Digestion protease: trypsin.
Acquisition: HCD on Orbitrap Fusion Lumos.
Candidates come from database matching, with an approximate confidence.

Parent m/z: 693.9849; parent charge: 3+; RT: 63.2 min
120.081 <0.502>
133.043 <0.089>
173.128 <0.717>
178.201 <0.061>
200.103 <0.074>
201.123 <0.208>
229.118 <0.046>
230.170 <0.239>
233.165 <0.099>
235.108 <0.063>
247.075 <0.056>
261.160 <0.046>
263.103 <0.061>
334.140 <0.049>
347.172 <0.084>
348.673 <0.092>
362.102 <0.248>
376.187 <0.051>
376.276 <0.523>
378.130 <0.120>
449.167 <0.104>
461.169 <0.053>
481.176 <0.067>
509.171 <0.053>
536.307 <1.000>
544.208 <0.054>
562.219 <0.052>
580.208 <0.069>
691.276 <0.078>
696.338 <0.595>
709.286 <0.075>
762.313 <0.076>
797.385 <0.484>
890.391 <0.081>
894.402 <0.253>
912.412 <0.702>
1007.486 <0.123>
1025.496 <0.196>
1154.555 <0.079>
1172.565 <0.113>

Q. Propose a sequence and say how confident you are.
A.
  TVMDDFAQFLDTC[Carbamidomethyl]C[Carbamidomethyl]K[TMT6plex] 99%

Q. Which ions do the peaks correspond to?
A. y1 (376.276), y2 (536.307), y3 (696.338), y3^2 (348.673), y4 (797.385), y5 (912.412), y6 (1025.496), y7 (1172.565), b2 (201.123), b5 (562.219), b6 (709.286), y5-H2O (894.402), y6-H2O (1007.486), y7-H2O (1154.555), b5-H2O (544.208), b6-H2O (691.276), b7-H2O (762.313), a2 (173.128), int. AQ (200.103), int. LD (229.118), int. FL-CO (233.165), int. DF-CO (235.108), int. MD (247.075), int. FL (261.160), int. DF (263.103), int. DFA (334.140), int. FAQ (347.172), int. MDD (362.102), int. FLD (376.187), int. DDF (378.130), int. DDFA (449.167), int. VMDD (461.169), int. MDDF (509.171), immonium F (120.081), immonium C(cam) (133.043), tag ion (230.170)

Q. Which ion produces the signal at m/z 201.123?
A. The peak at m/z 201.123 is assigned to b2, which represents the first 2 residues (TV), charge 1+.